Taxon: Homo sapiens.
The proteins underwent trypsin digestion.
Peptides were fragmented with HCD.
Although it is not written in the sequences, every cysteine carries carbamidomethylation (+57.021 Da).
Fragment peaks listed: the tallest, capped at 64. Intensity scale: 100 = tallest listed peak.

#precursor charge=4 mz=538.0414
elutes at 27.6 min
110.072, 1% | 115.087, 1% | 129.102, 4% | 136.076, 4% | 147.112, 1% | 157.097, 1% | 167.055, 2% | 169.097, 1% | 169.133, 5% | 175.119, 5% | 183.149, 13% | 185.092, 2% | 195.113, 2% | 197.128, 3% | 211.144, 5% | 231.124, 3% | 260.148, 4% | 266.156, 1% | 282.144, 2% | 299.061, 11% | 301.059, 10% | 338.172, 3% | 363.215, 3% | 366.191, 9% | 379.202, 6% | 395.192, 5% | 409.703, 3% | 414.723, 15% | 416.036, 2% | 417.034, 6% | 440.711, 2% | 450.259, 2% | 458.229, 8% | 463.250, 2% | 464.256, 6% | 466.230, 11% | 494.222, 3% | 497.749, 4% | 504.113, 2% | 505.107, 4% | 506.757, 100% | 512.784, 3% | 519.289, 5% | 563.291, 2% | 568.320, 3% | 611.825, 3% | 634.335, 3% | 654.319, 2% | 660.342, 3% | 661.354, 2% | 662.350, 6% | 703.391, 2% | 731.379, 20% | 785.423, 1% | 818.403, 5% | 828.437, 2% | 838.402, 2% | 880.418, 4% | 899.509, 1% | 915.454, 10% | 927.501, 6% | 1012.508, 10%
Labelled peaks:
m/z 175.119: y1
m/z 519.289: y4
m/z 260.148: y4^2+
m/z 818.403: y7
m/z 409.703: y7^2+
m/z 915.454: y8
m/z 458.229: y8^2+
m/z 1012.508: y9
m/z 506.757: y9^2+
m/z 338.172: y9^3+
m/z 563.291: y10^2+
m/z 611.825: y11^2+
m/z 661.354: y12^2+
m/z 363.215: b3
m/z 266.156: b5^2+
m/z 660.342: b6
m/z 731.379: b7
m/z 366.191: b7^2+
m/z 828.437: b8
m/z 414.723: b8^2+
m/z 927.501: b9
m/z 464.256: b9^2+
m/z 512.784: b10^2+
m/z 497.749: y9-H2O^2+
m/z 703.391: a7
m/z 899.509: a9
m/z 157.097: int PS-CO
m/z 169.097: int PA
m/z 169.133: int PV-CO
m/z 183.149: int PI-CO
m/z 185.092: int PS
m/z 195.113: int PP
m/z 197.128: int PV
m/z 211.144: int PI
m/z 282.144: int PPS
m/z 395.192: int PPAE
m/z 466.230: int PPAEA
m/z 494.222: int PPSPD
m/z 110.072: imm. H
Best candidate: KHPPAEAPVPIPPSPDTKDR
Confidence in the match: secure
Could also be: none
Modified residues: none; Monoisotopic mass: 2148.1328 Da; Matched intensity: 78%; Backbone bonds with an ion: 12 of 19; Protein match: Serine/threonine-protein kinase STK11 (STK11, Q15831); Protein's organism: Homo sapiens; Measured neutral mass: 2148.136 Da